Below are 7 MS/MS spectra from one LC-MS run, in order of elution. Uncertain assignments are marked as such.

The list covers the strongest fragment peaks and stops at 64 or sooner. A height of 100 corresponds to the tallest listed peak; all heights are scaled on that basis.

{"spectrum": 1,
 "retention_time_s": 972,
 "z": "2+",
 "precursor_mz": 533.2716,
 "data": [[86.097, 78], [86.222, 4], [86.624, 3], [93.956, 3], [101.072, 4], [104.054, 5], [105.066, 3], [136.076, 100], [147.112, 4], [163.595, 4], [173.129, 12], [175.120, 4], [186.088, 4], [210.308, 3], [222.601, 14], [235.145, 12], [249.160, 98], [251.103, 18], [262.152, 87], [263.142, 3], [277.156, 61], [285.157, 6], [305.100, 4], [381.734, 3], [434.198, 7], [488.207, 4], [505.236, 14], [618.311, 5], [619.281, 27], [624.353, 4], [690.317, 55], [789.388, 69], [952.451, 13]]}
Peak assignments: 86.10 (Imm-L/I), 136.08 (Imm-Y), 175.12 (y1), 186.09 (AN internal), 235.15 (YV-CO internal), 249.16 (a2), 262.15 (y2), 263.14 (YV internal), 277.16 (b2), 285.16 (VAN internal), 434.20 (y4), 488.21 (y5-NH3), 505.24 (y5), 619.28 (y6), 690.32 (y7), 789.39 (y8), 952.45 (y9)
Suggested sequence: IYVANAGDSR (99%)

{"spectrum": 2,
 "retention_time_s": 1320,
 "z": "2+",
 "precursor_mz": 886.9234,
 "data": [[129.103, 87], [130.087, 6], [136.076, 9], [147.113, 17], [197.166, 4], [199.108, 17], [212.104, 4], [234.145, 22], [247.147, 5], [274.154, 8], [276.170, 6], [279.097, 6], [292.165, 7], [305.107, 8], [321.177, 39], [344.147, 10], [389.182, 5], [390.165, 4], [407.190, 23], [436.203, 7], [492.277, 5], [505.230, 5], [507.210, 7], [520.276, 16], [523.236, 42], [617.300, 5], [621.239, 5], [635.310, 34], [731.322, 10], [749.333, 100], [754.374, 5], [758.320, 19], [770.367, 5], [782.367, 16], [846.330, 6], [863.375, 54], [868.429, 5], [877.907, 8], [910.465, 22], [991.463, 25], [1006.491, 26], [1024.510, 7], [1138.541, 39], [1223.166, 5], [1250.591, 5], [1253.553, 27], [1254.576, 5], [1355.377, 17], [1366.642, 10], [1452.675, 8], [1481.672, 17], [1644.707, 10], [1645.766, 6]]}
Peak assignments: 129.10 (y1-H2O), 130.09 (y1-NH3), 136.08 (Imm-Y), 147.11 (y1), 212.10 (NP internal), 234.15 (y2), 274.15 (b2-H2O), 276.17 (FK internal), 279.10 (YD internal), 292.17 (b2), 321.18 (y3), 344.15 (DLD internal), 389.18 (b3-H2O), 390.17 (b3-NH3), 407.19 (b3), 436.20 (y4), 505.23 (y5-H2O), 507.21 (YDLD internal), 520.28 (b4), 523.24 (y5), 617.30 (b5-H2O), 635.31 (b5), 731.32 (y7-H2O), 749.33 (y7), 754.37 (a6), 770.37 (b13^2+), 782.37 (b6), 863.38 (y8), 877.91 (precursor-H2O^2+), 910.47 (b7), 991.46 (y9), 1006.49 (b8-H2O), 1024.51 (b8), 1138.54 (y10), 1250.59 (b10), 1253.55 (y11), 1366.64 (y12), 1452.68 (b12), 1481.67 (y13), 1644.71 (y14)
Suggested sequence: KYDLDFKNPESDSSK (99%)

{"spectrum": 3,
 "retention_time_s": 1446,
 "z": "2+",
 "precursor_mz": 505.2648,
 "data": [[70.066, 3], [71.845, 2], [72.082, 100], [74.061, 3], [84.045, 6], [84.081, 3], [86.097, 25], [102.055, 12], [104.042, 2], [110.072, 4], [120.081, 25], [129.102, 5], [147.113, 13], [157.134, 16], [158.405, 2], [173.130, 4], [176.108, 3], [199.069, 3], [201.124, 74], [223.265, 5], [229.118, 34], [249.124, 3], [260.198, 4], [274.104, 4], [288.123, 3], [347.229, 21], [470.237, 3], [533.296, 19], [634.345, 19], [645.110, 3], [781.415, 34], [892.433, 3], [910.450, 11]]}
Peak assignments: 72.08 (Imm-V), 74.06 (Imm-T), 84.05 (Imm-E-H2O), 84.08 (Imm-K-NH3), 86.10 (Imm-L/I), 102.06 (Imm-E), 120.08 (Imm-F), 129.10 (y1-H2O), 147.11 (y1), 201.12 (a2), 229.12 (b2), 249.12 (FT internal), 260.20 (y2), 274.10 (GES internal), 347.23 (y3), 533.30 (y5), 634.35 (y6), 781.42 (y7), 892.43 (y8-H2O), 910.45 (y8)
Suggested sequence: VEFTGESLK (99%)

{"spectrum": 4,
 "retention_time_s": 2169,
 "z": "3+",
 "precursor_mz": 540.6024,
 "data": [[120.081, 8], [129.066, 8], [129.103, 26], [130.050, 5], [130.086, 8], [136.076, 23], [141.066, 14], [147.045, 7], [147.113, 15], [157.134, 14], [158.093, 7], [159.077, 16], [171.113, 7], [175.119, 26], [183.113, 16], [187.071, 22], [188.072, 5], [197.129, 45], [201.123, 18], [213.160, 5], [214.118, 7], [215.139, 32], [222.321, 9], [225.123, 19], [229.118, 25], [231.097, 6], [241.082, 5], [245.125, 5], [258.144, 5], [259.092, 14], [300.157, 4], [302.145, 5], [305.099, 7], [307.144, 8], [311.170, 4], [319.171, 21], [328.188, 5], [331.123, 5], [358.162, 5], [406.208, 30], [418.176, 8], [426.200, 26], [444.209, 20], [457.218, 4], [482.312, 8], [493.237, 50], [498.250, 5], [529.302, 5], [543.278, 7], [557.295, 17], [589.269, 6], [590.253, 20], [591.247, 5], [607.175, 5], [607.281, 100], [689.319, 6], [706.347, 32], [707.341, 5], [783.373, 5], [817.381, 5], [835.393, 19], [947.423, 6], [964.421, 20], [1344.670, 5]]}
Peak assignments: 141.07 (SA-H2O internal), 158.09 (y1-NH3), 159.08 (SA internal), 171.11 (b2), 175.12 (y1), 187.07 (AD internal), 201.12 (DL-CO internal), 213.16 (LV internal), 214.12 (VN internal), 229.12 (DL internal), 231.10 (EE-CO internal), 241.08 (EE-H2O internal), 245.13 (y2-NH3), 258.14 (b3), 259.09 (EE internal), 300.16 (ADL internal), 302.15 (y3-NH3), 311.17 (b4-H2O), 319.17 (y3), 328.19 (DLV internal), 331.12 (GSAD internal), 358.16 (VEE internal), 406.21 (y4), 426.20 (b5-H2O), 444.21 (b5), 493.24 (y5), 529.30 (a6), 557.30 (b6), 589.27 (y6-H2O), 590.25 (y6-NH3), 607.28 (y6), 689.32 (y7-NH3), 706.35 (y7), 817.38 (y8-H2O), 835.39 (y8), 964.42 (y9)
Suggested sequence: LGSADLVEEVNSSGSR (99%)

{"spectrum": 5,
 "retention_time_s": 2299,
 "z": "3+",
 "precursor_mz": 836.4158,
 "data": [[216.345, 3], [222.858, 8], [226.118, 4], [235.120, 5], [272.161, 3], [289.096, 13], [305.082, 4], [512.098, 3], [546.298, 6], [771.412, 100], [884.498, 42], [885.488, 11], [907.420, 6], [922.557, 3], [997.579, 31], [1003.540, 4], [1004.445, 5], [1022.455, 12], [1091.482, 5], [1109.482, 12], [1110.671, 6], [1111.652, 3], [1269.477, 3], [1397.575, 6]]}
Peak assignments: 226.12 (PQ internal), 235.12 (b2), 272.16 (LAS internal), 289.10 (C[Carbamidomethyl]Q internal), 546.30 (y5), 771.41 (y7), 884.50 (y8), 907.42 (b9), 997.58 (y9), 1004.45 (b10-H2O), 1022.46 (b10), 1091.48 (b11-H2O), 1109.48 (b11), 1110.67 (y10), 1397.58 (b13)
Suggested sequence: HPLASTNDADSC[Carbamidomethyl]QLIIPQSQVGR (90%)

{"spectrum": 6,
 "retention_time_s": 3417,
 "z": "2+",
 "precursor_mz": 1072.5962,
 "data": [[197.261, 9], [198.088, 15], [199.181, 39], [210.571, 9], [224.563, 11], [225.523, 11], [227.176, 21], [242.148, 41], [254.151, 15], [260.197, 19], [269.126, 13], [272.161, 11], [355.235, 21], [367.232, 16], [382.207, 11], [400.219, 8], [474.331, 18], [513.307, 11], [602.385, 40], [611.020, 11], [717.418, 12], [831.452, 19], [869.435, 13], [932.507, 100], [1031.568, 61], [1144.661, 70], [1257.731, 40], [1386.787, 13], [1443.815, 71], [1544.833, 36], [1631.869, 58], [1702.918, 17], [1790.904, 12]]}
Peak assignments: 199.18 (a2), 227.18 (b2), 242.15 (LQ internal), 260.20 (y2), 355.24 (b3), 400.22 (LQSA internal), 474.33 (y4), 513.31 (b5), 602.39 (y6), 717.42 (y7), 831.45 (y8), 869.44 (b9-H2O), 932.51 (y9), 1031.57 (y10), 1144.66 (y11), 1257.73 (y12), 1386.79 (y13), 1443.82 (y14), 1544.83 (y15), 1631.87 (y16), 1702.92 (y17)
Suggested sequence: ILQSASTGEILVTNDGATILK (99%)

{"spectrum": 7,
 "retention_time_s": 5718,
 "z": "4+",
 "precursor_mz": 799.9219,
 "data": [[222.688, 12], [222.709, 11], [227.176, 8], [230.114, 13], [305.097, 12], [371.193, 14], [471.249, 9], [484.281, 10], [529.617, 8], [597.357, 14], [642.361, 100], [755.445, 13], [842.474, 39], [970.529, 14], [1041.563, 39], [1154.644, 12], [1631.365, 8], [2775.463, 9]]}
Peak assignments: 227.18 (II internal), 230.11 (b2), 371.19 (QLE internal), 642.36 (y5), 755.45 (y6), 842.47 (y7), 970.53 (y8), 1041.56 (y9), 1154.64 (y10)
Suggested sequence: TQDEEVGDGTTTVIILAGEILAQSLPQLER (60%)

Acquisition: The sample was obtained from Sordaria macrospora. Digestion of the proteins employed trypsin. The spectra come from Q Exactive HF, and fragmentation was by HCD.